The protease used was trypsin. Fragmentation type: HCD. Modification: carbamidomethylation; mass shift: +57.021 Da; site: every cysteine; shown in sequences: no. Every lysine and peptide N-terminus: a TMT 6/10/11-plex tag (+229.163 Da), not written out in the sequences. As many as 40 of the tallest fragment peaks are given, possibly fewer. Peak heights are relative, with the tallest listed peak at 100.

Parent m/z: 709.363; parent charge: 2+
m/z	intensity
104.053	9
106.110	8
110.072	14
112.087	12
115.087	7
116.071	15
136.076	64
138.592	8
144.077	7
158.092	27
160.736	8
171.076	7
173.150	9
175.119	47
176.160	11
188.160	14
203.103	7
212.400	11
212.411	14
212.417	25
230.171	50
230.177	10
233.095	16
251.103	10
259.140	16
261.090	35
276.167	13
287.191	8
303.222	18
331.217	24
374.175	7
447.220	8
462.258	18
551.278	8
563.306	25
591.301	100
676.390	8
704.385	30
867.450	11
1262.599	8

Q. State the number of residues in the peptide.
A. 10 residues in total.

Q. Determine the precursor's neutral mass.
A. M = (m/z − 1.00728) × 2 = 1416.711 Da.

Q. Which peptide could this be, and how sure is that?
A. TMEIYSSTTR
Probability: 99%

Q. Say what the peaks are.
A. 104.053 [imm. M] | 112.087 [imm. R-NH3] | 136.076 [imm. Y] | 158.092 [y1-NH3] | 175.119 [y1] | 203.103 [int TT] | 230.171 [cleaved tag] | 233.095 [int ME-CO] | 251.103 [int YS] | 259.140 [y2-NH3] | 261.090 [int ME] | 276.167 [y2] | 303.222 [a1] | 331.217 [b1] | 374.175 [int MEI] | 447.220 [y4-NH3] | 462.258 [b2] | 551.278 [y5] | 563.306 [a3] | 591.301 [b3] | 676.390 [a4] | 704.385 [b4] | 867.450 [b5]

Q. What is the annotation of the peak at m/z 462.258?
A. The peak at m/z 462.258 is the ion b2, which here means the first 2 residues (TM), charge 1+.

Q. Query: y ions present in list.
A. y1, y2 and y5.

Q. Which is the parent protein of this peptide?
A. Replication factor C subunit 2 (RfC4, P53034), residues 137 to 146.

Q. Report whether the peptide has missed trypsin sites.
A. No missed sites.